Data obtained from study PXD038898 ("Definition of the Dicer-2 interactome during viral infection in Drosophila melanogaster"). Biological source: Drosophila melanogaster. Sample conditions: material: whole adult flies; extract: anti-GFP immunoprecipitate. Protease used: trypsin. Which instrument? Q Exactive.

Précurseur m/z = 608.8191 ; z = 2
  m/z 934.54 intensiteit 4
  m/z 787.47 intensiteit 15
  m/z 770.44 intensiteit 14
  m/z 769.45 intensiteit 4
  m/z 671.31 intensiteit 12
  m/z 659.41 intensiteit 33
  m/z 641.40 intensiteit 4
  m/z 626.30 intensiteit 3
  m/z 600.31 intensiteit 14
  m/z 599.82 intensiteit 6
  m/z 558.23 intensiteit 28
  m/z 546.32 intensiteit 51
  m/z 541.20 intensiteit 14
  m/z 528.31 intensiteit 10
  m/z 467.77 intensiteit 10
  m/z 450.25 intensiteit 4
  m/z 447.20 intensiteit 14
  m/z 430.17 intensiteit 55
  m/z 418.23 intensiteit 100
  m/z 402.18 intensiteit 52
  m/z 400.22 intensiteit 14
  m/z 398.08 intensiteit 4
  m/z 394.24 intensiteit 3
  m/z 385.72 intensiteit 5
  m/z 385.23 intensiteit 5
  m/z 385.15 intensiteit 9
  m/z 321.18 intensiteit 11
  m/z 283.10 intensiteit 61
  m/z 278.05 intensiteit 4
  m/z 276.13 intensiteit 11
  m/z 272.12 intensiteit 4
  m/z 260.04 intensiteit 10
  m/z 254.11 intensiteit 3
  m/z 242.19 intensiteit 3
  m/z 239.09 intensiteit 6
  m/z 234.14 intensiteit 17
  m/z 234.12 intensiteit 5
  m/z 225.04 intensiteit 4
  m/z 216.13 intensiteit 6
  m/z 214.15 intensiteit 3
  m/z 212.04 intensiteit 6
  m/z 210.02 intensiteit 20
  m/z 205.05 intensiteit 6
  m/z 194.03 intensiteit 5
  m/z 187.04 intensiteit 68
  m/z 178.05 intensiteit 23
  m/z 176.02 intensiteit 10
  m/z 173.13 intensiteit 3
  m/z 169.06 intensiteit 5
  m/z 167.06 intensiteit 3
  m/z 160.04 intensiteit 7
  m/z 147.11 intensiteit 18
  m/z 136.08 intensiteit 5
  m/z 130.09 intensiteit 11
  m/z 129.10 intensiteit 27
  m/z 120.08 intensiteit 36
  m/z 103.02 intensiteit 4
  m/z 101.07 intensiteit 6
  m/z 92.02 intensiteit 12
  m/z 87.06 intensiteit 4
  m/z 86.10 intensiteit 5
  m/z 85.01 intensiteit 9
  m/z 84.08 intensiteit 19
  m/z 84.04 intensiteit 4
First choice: [Gln->pyro-Glu]-QGNFQIKPSSK - 99%
PTMs: cyclisation to pyroglutamate on the N-terminus
Matched intensity: 75%
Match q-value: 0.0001
Order not fixed by the main ion series: Q1-G2
Fragment annotation: a1 84.04, imm(K-NH3) 84.08, imm(L/I) 86.10, imm(N) 87.06, imm(Q) 101.07, imm(F) 120.08, y1-H2O 129.10, y1-NH3 130.09, y1 147.11, b2 169.06, y2-H2O 216.13, y2 234.14, internal IK 242.19, internal PSS-H2O 254.11, internal PSS 272.12, internal FQ 276.13, b3 283.10, y3 321.18, y7-H2O++ 385.23, y7-NH3++ 385.72, y7++ 394.24, y4-H2O 400.22, a4 402.18, y4 418.23, b4 430.17, internal GNFQ 447.20, y8++ 467.77, y5-H2O 528.31, b5-NH3 541.20, y5 546.32, b5 558.23, precursor-H2O++ 599.82, precursor-NH3++ 600.31, y6-H2O 641.40, y6 659.41, b6 671.31, y7-H2O 769.45, y7-NH3 770.44, y7 787.47, y8 934.54